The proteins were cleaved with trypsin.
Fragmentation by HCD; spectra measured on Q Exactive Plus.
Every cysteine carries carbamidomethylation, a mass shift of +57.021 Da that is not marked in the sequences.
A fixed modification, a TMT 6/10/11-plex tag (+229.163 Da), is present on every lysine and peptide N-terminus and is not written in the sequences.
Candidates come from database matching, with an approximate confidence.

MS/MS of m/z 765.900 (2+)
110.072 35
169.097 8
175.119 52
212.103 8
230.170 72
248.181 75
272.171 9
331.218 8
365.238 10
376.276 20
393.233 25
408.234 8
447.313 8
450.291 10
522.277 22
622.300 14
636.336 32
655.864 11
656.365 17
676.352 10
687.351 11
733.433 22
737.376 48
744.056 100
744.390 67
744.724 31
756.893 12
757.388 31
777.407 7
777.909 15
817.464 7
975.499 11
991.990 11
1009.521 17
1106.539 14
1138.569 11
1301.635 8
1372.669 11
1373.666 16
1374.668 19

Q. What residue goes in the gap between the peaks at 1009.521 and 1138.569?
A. gap=129.048; residue=glutamate (E); residue mass=129.043

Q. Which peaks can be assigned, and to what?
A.
| m/z | ion |
|---|---|
| 175.119 | y1 |
| 1009.521 | y9 |
| 1138.569 | y10 |
| 393.233 | b1 |
| 522.277 | b2 |
| 975.499 | b7 |
| 1106.539 | b8 |
| 622.300 | b9(2+) |
| 408.234 | y3-17 |
| 365.238 | a1 |
| 756.893 | precursor-18(2+) |
| 757.388 | precursor-17(2+) |
| 110.072 | H immonium |
| 230.170 | cleaved tag |

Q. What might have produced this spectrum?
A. YEGGEPLMHIR, very high, 99%

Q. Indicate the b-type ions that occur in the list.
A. b1, b2, b7, b8 and b9.

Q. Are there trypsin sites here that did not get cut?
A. None were missed.

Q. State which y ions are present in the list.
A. y1, y9 and y10.